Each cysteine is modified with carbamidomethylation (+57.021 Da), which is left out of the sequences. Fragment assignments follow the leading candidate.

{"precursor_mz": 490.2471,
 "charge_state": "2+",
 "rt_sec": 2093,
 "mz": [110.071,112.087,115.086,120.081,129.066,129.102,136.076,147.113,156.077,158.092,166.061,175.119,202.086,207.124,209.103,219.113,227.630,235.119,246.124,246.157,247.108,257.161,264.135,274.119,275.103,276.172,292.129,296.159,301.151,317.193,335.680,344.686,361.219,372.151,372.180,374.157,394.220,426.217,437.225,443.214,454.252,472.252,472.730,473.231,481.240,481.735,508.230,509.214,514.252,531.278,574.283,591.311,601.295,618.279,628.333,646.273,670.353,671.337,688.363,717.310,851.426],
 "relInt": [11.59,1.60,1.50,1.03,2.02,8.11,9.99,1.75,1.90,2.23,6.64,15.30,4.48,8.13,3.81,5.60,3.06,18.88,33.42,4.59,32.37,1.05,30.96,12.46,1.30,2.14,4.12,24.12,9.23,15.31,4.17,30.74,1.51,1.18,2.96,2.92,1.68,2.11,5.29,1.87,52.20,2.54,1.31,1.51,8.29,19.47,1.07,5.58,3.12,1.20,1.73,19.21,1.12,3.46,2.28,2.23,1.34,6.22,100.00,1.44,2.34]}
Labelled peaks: 175.119 y1 | 246.157 y2 | 317.193 y3 | 454.252 y4 | 227.630 y4^2 | 591.311 y5 | 296.159 y5^2 | 688.363 y6 | 344.686 y6^2 | 851.426 y7 | 426.217 y7^2 | 292.129 b2 | 158.092 y1-NH3 | 437.225 y4-NH3 | 574.283 y5-NH3 | 671.337 y6-NH3 | 274.119 b2-H2O | 275.103 b2-NH3 | 508.230 b4-H2O | 509.214 b4-NH3 | 646.273 b5-NH3 | 717.310 b6-NH3 | 264.135 a2 | 481.240 parent-H2O^2 | 481.735 parent-NH3^2 | 207.124 int. PH-CO | 209.103 int. HA | 235.119 int. PH | 372.180 int. PHH | 443.214 int. PHHA | 514.252 int. PHHAA | 110.071 H immonium | 112.087 R-NH3 immonium | 136.076 Y immonium
Leading candidate: QYPHHAAR
Reliability: firm
Modifications: none; Error: +1.3 ppm; Share of listed intensity explained: 76%; Bond coverage: 7 of 7; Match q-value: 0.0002; Residues whose order the peaks leave open: none

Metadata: Digestion protease: trypsin. Fragmentation: HCD; instrument: Orbitrap Exploris 480.